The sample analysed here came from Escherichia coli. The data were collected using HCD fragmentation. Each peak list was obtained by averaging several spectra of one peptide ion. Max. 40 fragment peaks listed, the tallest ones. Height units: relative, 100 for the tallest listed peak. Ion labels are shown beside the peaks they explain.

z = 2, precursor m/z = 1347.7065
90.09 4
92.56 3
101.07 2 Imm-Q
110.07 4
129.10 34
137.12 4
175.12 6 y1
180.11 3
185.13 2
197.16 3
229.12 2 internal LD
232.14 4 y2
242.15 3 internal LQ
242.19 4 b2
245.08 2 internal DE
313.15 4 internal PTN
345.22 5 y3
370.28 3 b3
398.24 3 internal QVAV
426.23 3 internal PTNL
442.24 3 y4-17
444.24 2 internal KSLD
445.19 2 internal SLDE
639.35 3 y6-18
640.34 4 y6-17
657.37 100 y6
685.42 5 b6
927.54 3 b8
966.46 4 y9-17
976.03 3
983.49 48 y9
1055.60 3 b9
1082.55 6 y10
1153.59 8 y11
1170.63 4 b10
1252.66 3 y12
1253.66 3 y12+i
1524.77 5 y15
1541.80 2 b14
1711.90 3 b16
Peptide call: KIKSLDELQDGSQVAVPNDPTNLGR
How sure: firm
Modified residues: none | Formula: C114H192N34O41 | Calculated mass: 2693.3984 Da | Taxon: Escherichia coli